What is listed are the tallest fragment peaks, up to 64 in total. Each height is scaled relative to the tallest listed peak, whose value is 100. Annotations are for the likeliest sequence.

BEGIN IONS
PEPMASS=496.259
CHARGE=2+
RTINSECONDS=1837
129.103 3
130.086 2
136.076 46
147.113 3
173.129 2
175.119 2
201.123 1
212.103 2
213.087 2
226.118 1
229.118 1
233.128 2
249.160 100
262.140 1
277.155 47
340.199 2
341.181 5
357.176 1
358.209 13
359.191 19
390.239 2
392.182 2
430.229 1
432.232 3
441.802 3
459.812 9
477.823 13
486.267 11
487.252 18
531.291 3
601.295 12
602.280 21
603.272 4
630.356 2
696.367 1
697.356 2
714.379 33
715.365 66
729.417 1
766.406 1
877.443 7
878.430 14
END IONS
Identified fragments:
ion	m/z
y1	147.11
y2	262.14
y3	359.19
y4	430.23
y5	487.25
y6	602.28
y7	715.37
y8	878.43
b2	277.16
b3	390.24
y1-H2O	129.10
y1-NH3	130.09
y3-H2O	341.18
y7-H2O	697.36
a2	249.16
int(LD-CO)	201.12
int(PN(deam))	213.09
int(GAP)	226.12
int(LD)	229.12
int(LDGA)	357.18
int(YLD)	392.18
imm. Y	136.08
First choice: IYLDGAPN(deam)K
How sure: confident, 99%
Modified residues: deamidation on N8
Formula: C45H70N10O15
Order not shown by the fragments: none

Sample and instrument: The material is from Homo sapiens. The digest was prepared with trypsin. Which fragmentation method? HCD.